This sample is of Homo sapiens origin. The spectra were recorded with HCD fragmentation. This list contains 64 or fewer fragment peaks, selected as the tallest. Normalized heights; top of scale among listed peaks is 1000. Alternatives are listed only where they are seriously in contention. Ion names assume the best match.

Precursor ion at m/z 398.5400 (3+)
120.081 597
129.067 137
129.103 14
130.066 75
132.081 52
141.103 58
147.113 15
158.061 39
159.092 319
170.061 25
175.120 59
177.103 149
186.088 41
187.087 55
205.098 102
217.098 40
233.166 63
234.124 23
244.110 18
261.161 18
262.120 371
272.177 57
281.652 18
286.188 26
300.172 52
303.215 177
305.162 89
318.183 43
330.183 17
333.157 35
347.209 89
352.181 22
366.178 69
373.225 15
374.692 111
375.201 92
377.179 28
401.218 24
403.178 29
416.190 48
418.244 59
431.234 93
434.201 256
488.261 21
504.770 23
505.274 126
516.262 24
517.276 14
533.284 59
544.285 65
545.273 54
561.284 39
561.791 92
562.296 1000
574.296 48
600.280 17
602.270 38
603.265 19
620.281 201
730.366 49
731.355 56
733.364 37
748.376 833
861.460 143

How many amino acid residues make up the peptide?
The peptide is 11 residues long.

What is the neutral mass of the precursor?
Evaluating 3 × (m/z − 1.00728) gives 1192.598 Da.

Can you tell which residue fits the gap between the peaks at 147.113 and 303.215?
For a gap of 156.102, the match is arginine (R), with residue mass 156.101.

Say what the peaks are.
120.08 → imm. F
129.07 → b2
129.10 → y1-H2O
147.11 → y1
159.09 → imm. W
177.10 → GF-CO internal
186.09 → b3
205.10 → GF internal
233.17 → FL-CO internal
244.11 → WG internal
261.16 → FL internal
262.12 → GGF internal
272.18 → LW-CO internal
281.65 → y5 2+
286.19 → y2-NH3
300.17 → LW internal
303.22 → y2
305.16 → a4
318.18 → GFL internal
333.16 → b4
366.18 → y6-NH3 2+
374.69 → y6 2+
401.22 → y3-NH3
416.19 → GSDR internal
418.24 → y3
431.23 → y7 2+
504.77 → y8 2+
505.27 → y4
533.28 → y9 2+
544.29 → y5-H2O
545.27 → y5-NH3
561.79 → y10 2+
562.30 → y5
730.37 → y6-H2O
731.36 → y6-NH3
748.38 → y6
861.46 → y7

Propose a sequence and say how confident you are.
- AGGFLWGSDRK (90%)

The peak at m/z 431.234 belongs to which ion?
The signal at m/z 431.234 is annotated y7 2+: the last 7 residues (LWGSDRK), charge 2+.

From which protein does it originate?
KN motif and ankyrin repeat domain-containing protein 4 (KANK4, Q5T7N3), residues 519 to 529.

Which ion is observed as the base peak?
The m/z 562.296 peak is y5, meaning the last 5 residues (GSDRK), charge 1+.